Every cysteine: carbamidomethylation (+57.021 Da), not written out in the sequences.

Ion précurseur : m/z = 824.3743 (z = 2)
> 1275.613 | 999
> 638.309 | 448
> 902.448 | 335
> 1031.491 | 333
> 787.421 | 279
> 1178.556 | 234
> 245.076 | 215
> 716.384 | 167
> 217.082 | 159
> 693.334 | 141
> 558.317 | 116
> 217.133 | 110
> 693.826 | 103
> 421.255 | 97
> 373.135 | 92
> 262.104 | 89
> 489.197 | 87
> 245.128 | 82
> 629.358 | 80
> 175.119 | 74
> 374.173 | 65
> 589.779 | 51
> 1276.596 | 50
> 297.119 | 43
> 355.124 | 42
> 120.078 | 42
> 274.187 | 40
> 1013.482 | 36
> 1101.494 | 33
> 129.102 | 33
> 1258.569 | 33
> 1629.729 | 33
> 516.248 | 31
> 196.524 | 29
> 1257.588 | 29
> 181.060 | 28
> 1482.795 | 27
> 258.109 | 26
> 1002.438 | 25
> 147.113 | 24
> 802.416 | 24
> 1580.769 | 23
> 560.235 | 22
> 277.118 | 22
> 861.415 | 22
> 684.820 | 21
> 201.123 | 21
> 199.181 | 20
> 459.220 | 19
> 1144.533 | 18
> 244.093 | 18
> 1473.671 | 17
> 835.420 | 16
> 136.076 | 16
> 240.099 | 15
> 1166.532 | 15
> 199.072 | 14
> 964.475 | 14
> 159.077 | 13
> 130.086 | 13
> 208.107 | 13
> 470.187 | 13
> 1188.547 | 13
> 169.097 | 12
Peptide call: DEQPFEDASAHFVR
Confidence in the match: 99%
Runners-up: n/a
Modifications: none | Elemental formula: C72H102N20O25 | Theoretical neutral mass: 1646.7325 Da | Share of listed intensity explained: 83% | Cleavages seen: 11 of 13 | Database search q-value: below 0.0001 | Stretches of unproven order: D1-E2, S9-A10
What each peak is:
> 1275.613 | 999 [y11]
> 638.309 | 448 [y11(2+)]
> 902.448 | 335 [y8]
> 1031.491 | 333 [y9]
> 787.421 | 279 [y7]
> 1178.556 | 234 [y10]
> 245.076 | 215 [b2]
> 716.384 | 167 [y6]
> 217.082 | 159 [a2]
> 693.334 | 141 [y12-18(2+)]
> 558.317 | 116 [y4]
> 217.133 | 110 [internal PF-28]
> 693.826 | 103 [y12-17(2+)]
> 421.255 | 97 [y3]
> 373.135 | 92 [b3]
> 262.104 | 89 [unknown]
> 489.197 | 87 [internal PFED]
> 245.128 | 82 [internal PF]
> 629.358 | 80 [unknown]
> 175.119 | 74 [y1]
> 374.173 | 65 [internal PFE]
> 589.779 | 51 [y10(2+)]
> 1276.596 | 50 [unknown]
> 297.119 | 43 [unknown]
> 355.124 | 42 [b3-18]
> 120.078 | 42 [unknown]
> 274.187 | 40 [y2]
> 1013.482 | 36 [y9-18]
> 1101.494 | 33 [unknown]
> 129.102 | 33 [unknown]
> 1258.569 | 33 [unknown]
> 1629.729 | 33 [unknown]
> 516.248 | 31 [y9(2+)]
> 196.524 | 29 [unknown]
> 1257.588 | 29 [unknown]
> 181.060 | 28 [unknown]
> 1482.795 | 27 [unknown]
> 258.109 | 26 [internal EQ]
> 1002.438 | 25 [unknown]
> 147.113 | 24 [unknown]
> 802.416 | 24 [unknown]
> 1580.769 | 23 [unknown]
> 560.235 | 22 [internal PFEDA]
> 277.118 | 22 [internal FE]
> 861.415 | 22 [unknown]
> 684.820 | 21 [unknown]
> 201.123 | 21 [unknown]
> 199.181 | 20 [unknown]
> 459.220 | 19 [unknown]
> 1144.533 | 18 [unknown]
> 244.093 | 18 [unknown]
> 1473.671 | 17 [unknown]
> 835.420 | 16 [unknown]
> 136.076 | 16 [unknown]
> 240.099 | 15 [internal EQ-18]
> 1166.532 | 15 [unknown]
> 199.072 | 14 [unknown]
> 964.475 | 14 [unknown]
> 159.077 | 13 [internal AS]
> 130.086 | 13 [unknown]
> 208.107 | 13 [unknown]
> 470.187 | 13 [b4]
> 1188.547 | 13 [unknown]
> 169.097 | 12 [unknown]

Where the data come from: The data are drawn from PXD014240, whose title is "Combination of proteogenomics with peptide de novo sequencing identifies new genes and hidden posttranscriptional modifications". Source organism: Sordaria macrospora. Conditions of this sample: strain: R19027 (wild type); genotype: wild type; genome: PRJNA391581; material: mycelium; time: 7 days; medium: BMM liquid medium; method: trypsin digestion, pH 8. Digested with trypsin.